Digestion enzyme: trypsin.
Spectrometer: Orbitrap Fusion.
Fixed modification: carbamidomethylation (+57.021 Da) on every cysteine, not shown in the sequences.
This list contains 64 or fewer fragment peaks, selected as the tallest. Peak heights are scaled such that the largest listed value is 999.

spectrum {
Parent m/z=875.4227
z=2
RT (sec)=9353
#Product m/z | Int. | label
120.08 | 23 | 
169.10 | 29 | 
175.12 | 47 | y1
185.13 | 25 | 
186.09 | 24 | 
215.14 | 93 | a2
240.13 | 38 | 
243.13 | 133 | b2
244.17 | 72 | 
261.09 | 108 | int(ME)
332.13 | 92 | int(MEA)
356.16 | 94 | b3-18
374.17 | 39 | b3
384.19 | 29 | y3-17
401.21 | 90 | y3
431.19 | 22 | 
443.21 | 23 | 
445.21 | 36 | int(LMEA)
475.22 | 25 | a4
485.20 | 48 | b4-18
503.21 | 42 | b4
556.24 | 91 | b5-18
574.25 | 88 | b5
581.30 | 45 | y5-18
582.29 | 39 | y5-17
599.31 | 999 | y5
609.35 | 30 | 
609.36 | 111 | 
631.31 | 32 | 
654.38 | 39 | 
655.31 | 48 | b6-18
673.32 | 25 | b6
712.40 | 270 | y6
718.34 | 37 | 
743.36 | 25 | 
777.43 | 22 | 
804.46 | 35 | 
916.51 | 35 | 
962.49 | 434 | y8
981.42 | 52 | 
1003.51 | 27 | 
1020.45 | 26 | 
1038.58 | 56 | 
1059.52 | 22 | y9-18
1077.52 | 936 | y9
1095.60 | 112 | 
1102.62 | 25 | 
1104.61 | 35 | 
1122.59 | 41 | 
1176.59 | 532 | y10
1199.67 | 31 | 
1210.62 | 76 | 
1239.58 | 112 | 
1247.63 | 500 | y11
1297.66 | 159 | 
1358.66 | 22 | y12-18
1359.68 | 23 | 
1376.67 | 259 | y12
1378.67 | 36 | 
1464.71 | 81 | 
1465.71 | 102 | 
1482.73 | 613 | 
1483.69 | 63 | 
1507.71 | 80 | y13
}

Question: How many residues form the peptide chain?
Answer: Residues: 15.

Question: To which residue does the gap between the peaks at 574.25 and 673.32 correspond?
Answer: The gap is 99.07, which matches valine (V), residue mass 99.07.

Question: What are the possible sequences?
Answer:
- ELMEAVDSYIPTPER [0.99]

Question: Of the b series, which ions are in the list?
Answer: b2, b3, b4, b5 and b6.

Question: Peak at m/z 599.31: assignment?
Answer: m/z: 599.31 | Ion: y5 | Description: the last 5 residues (PTPER), charge 1+

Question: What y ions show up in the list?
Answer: y1, y3, y5, y6, y8, y9, y10, y11, y12 and y13.

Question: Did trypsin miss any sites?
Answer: No, none.